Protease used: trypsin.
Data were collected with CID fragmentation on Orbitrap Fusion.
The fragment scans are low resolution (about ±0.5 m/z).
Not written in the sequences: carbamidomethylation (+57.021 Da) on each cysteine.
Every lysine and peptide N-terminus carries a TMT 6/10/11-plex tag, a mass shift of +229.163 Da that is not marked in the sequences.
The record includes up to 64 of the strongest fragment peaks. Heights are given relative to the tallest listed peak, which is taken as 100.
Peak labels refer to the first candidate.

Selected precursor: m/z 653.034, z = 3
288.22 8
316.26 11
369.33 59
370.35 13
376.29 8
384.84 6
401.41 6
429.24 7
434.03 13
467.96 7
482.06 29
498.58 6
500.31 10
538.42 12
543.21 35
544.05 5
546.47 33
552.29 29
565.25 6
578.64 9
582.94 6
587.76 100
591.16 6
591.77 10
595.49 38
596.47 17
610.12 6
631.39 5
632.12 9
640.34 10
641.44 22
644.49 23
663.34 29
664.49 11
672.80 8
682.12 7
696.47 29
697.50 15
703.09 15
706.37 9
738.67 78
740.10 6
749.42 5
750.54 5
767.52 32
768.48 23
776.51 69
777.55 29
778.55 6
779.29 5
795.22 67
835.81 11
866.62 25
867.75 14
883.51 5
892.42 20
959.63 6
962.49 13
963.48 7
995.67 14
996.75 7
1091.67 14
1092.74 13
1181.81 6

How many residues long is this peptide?
15 residues in total.

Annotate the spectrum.
288.22 y2, 538.42 y4, 595.49 y5, 696.47 y6, 767.52 y7, 866.62 y8, 434.03 y8^2, 995.67 y9, 498.58 y9^2, 1181.81 y10, 591.77 y10^2, 500.31 b3, 663.34 b4, 776.51 b5, 962.49 b6, 1091.67 b7, 546.47 b7^2, 631.39 b9^2, 682.12 b10^2, 892.42 b14^2, 835.81 b13^2 or y14^2, 596.47 y5 isotope, 664.49 b4 isotope, 697.50 y6 isotope, 777.55 b5 isotope, 867.75 y8 isotope, 963.48 b6 isotope, 996.75 y9 isotope

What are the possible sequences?
GNVYLWEVATGHLLR [confident, 99%]

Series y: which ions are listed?
y2, y4, y5, y6, y7, y8, y9 and y10.